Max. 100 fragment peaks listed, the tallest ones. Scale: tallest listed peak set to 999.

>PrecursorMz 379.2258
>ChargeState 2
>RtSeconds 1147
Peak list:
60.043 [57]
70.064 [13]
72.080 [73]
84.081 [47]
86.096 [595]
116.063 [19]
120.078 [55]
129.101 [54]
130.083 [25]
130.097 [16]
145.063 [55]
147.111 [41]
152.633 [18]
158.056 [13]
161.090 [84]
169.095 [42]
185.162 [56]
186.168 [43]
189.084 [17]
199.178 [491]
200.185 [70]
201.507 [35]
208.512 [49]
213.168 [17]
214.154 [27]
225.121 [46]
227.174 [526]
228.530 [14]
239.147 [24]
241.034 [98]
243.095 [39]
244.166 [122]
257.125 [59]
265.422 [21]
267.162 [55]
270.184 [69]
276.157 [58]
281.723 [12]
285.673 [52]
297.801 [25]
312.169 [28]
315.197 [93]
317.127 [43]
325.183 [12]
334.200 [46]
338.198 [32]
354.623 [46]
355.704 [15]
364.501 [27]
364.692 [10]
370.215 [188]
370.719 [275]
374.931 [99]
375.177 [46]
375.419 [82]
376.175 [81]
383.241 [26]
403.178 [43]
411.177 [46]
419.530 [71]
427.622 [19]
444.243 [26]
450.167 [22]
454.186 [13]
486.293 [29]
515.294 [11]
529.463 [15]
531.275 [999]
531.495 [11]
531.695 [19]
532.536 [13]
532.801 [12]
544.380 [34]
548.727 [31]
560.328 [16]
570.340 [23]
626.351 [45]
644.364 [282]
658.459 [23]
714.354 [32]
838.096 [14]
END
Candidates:
* LLSEAPK, probability 0.99
Molecular formula: C34H60N8O11
Theoretical neutral mass: 756.4382 Da
Precursor error: -1.5 ppm
Intensity explained: 63%
Cleavages seen: 6 of 6
Residues the ladder does not order: none
Ion assignments: 60.043: immonium S | 70.064: immonium P | 84.081: immonium K-NH3 | 86.096: immonium L/I | 129.101: y(1)-H2O | 147.111: y(1) | 169.095: internal-AP | 199.178: a(2) | 227.174: b(2) | 244.166: y(2) | 315.197: y(3) | 370.215: precursor-H2O^2 | 370.719: precursor-NH3^2 | 444.243: y(4) | 531.275: y(5) | 626.351: y(6)-H2O | 644.364: y(6)

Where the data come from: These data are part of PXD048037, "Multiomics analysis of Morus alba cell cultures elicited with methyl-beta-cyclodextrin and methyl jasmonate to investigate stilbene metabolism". Species of origin: Morus alba. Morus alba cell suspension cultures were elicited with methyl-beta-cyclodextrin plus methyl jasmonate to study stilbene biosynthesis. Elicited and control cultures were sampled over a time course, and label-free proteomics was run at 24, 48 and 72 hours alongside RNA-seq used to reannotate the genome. Sample conditions: material: suspension culture cells; extract: total protein, phenol extraction, tryptic digest; treatment: control (unelicited); time: 72 h. Protease for the digest: trypsin. Fragmentation by CID; spectra measured on 6550 iFunnel Q-TOF LC/MS.